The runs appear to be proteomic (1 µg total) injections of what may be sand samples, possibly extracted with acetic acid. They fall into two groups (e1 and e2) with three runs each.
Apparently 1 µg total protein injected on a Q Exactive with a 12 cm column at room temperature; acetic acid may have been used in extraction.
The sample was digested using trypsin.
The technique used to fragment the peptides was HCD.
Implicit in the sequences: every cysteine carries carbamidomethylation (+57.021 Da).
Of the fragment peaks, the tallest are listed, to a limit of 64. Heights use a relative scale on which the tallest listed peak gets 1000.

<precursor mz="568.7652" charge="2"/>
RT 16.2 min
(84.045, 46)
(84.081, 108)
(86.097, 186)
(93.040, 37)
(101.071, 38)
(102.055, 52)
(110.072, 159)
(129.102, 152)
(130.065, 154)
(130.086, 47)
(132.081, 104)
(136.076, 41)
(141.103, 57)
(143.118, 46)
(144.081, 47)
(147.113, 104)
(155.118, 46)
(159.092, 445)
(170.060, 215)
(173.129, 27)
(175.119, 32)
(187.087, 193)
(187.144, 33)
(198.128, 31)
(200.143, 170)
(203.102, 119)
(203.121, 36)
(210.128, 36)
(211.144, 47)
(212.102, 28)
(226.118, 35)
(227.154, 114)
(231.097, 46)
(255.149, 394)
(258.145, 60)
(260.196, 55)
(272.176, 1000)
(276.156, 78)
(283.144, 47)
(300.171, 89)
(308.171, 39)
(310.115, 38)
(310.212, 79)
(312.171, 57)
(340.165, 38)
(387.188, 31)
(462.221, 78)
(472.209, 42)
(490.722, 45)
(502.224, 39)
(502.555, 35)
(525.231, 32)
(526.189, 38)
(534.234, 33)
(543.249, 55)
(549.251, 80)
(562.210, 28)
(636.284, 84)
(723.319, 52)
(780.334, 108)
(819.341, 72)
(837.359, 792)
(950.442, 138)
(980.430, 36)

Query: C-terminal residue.
The residue is lysine (K).

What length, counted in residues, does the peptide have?
11 amino acid residues.

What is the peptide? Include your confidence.
WIGGSSSGEEK (secure, 99%)

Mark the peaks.
272.18 [a2]; 837.36 [y9]; 159.09 [immonium W]; 86.10 [immonium L/I]; 129.10 [y1-H2O]; 950.44 [y10]; 780.33 [y8]; 84.08 [immonium K-NH3]; 147.11 [y1]; 300.17 [b2]; 636.28 [y6]; 549.25 [y5]; 462.22 [y4]; 276.16 [y2]; 819.34 [y9-H2O]; 258.15 [y2-H2O]; 102.06 [immonium E]; 723.32 [y7]; 130.09 [y1-NH3]; 84.05 [immonium E-H2O]; 387.19 [y3-H2O]

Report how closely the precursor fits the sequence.
Taking 568.7646 as the calculated m/z, the error equals +1.1 ppm.

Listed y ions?
y1, y2, y4, y5, y6, y7, y8, y9 and y10.

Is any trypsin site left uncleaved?
Count: 0.